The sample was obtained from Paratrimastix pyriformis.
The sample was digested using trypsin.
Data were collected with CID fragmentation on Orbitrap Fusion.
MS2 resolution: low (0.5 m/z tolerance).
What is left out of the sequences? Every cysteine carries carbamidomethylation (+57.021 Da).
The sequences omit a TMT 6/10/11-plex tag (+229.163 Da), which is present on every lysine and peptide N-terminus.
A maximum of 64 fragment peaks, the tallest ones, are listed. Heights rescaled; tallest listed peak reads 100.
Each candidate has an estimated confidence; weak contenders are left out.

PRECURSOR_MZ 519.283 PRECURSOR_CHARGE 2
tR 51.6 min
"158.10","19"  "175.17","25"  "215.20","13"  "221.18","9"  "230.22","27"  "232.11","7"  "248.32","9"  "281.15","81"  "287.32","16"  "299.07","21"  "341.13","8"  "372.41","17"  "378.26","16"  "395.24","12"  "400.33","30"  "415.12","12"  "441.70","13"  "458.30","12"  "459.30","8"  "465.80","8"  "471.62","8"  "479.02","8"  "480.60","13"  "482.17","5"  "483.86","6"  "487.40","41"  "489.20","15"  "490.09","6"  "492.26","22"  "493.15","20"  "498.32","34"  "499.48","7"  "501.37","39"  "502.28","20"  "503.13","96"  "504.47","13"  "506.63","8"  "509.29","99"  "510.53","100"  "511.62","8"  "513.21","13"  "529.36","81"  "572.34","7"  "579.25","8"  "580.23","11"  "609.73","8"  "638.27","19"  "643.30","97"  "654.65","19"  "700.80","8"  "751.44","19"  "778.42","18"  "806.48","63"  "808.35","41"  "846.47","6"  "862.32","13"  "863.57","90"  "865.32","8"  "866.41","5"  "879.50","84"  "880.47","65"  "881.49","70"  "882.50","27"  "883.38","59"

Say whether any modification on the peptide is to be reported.
No, there is none to report.

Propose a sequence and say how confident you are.
GLENYGR
Est. probability: 99%

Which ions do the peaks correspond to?
158.10 is y1-NH3 | 175.17 is y1 | 215.20 is y2-NH3 | 232.11 is y2 | 287.32 is b1 | 372.41 is a2 | 378.26 is y3-NH3 | 395.24 is y3 | 400.33 is b2 | 492.26 is y4-NH3 | 501.37 is a3 | 509.29 is y4 | 510.53 is prec-H2O++ | 529.36 is b3 | 638.27 is y5 | 643.30 is b4 | 751.44 is y6 | 778.42 is a5 | 806.48 is b5 | 846.47 is b6-NH3 | 863.57 is b6

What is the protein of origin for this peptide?
CBM20 domain-containing protein (PAPYR_6233, A0ABQ8UMY8), residues 286 to 292.

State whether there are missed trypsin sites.
No.